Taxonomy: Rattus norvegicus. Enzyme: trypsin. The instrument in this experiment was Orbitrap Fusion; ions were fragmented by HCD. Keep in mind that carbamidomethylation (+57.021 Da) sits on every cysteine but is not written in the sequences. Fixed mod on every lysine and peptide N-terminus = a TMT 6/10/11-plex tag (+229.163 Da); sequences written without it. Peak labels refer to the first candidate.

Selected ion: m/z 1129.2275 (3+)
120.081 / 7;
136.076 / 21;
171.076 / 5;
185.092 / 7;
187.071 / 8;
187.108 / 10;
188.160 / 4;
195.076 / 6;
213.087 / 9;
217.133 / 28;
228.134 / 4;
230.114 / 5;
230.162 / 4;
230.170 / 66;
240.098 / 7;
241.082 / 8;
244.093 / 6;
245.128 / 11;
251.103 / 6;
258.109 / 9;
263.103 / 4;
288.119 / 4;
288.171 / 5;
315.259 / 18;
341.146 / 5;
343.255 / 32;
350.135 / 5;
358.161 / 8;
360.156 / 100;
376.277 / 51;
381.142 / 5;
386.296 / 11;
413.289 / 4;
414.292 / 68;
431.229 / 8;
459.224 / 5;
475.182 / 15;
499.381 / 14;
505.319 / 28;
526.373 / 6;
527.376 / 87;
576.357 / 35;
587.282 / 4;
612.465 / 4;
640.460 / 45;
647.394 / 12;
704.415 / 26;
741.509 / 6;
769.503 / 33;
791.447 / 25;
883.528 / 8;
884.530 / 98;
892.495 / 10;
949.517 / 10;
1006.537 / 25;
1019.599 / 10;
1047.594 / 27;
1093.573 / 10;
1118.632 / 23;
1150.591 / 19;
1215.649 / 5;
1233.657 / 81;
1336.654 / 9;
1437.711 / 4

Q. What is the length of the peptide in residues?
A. The peptide has 29 residues.

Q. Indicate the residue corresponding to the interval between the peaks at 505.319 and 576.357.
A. The gap equals 71.038 and corresponds to alanine (A), which has a residue mass of 71.037.

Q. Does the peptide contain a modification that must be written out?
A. No.

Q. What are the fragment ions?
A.
360.16 → internal DPF
884.53 → b6+
527.38 → b3+
1233.66 → b9+
414.29 → b2+
230.17 → intact tag
376.28 → y1+
640.46 → b4+
576.36 → y3+
769.50 → b5+
343.26 → b1+
505.32 → y2+
217.13 → internal PF-CO
1047.59 → b7+
704.42 → y5+
1006.54 → y9+
791.45 → y6+
1118.63 → b8+
136.08 → immonium Y
1150.59 → y11+
315.26 → a1+
475.18 → internal DPFD
499.38 → a3+
647.39 → y4+
386.30 → a2+
245.13 → internal PF
1019.60 → a7+
949.52 → y8+
1093.57 → y10+
892.50 → y7+
213.09 → internal DP
258.11 → internal QE
1336.65 → y13+
358.16 → internal LED
187.07 → internal AD
240.10 → internal QE-H2O
185.09 → internal DP-CO
120.08 → immonium F
244.09 → internal GEG
741.51 → a5+
350.14 → internal DYA
459.22 → internal PFDV
1215.65 → b9-H2O+
230.11 → internal QE-CO
587.28 → internal PFDVQ
612.47 → a4+
1437.71 → y14+
288.12 → internal ETG
228.13 → internal VQ
263.10 → internal FD

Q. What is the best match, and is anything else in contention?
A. LAILEDYADPFDVQETGEGSGGTSGAAEK (firm)

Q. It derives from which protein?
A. Src homology 2 domain containing F (Shf, F1M4K0), residues 163 to 191.